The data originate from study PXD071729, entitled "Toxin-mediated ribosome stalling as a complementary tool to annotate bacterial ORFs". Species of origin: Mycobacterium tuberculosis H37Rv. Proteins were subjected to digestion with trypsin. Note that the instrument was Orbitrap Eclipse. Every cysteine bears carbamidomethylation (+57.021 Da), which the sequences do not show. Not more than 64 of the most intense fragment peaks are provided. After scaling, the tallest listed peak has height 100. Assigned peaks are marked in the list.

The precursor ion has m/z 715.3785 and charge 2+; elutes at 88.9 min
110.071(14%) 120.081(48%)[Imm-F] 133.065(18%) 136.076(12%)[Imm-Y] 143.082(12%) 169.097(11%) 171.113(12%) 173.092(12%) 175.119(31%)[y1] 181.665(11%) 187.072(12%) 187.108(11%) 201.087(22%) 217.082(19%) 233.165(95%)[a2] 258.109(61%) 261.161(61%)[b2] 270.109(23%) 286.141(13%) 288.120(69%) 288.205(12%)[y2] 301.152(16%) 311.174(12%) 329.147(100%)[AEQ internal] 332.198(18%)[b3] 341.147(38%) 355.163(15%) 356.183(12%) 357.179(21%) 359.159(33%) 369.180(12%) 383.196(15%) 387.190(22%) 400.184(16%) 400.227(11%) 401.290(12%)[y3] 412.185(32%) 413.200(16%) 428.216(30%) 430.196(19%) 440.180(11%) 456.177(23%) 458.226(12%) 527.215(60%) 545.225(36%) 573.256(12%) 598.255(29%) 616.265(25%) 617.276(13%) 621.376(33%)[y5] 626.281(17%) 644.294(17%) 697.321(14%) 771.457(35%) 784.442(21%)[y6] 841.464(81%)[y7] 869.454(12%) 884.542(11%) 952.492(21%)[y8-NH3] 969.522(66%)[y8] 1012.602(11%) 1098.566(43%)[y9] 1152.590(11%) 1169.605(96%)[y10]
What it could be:
- FLAEQGYGYIIR	high
Precursor mass error: +1.6 ppm
Share of listed intensity explained: 43%
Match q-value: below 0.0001
Protein: DNA 3'-5' helicase XPB (XPB, O53873)
Protein positions: 528-539
Organism: Mycobacterium tuberculosis
Measured neutral mass: 1428.742 Da